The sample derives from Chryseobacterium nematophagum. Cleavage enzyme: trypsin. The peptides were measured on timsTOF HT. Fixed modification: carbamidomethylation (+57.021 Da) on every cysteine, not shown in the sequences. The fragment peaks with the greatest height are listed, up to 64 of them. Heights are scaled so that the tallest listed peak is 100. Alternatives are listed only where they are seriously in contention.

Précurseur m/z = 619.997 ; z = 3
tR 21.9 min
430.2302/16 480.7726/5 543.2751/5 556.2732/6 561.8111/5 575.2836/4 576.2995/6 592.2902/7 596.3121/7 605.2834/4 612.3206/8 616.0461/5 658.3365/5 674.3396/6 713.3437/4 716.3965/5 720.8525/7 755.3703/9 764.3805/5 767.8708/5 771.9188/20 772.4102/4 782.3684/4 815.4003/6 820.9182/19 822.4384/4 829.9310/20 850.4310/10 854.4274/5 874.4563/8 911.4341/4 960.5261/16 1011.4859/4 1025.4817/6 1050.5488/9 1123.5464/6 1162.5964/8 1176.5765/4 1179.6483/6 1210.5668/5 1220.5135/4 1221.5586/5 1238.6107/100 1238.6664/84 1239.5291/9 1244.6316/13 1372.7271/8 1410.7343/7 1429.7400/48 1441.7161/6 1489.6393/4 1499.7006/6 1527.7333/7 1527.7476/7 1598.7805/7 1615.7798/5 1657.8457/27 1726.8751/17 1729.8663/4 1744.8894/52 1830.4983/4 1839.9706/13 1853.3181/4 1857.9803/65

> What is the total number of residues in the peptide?
A total of 17 residues.

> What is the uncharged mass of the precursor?
The m/z less the proton mass (1.00728), all multiplied by 3, is 1856.969 Da.

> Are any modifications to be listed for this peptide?
No modifications to list.

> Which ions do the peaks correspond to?
y4+ = 430.2302, y5-H2O+ = 575.2836, y14++ = 771.9188, b15++ = 820.9182, y7+ = 850.4310, y9+ = 1050.5488, y11+ = 1244.6316, y12+ = 1372.7271, b13-H2O+ = 1410.7343, y13+ = 1429.7400, y15+ = 1657.8457, y16-H2O+ = 1726.8751, y16+ = 1744.8894, p+ = 1857.9803

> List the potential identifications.
ISDIGKGHSLEKYPDAK [99%]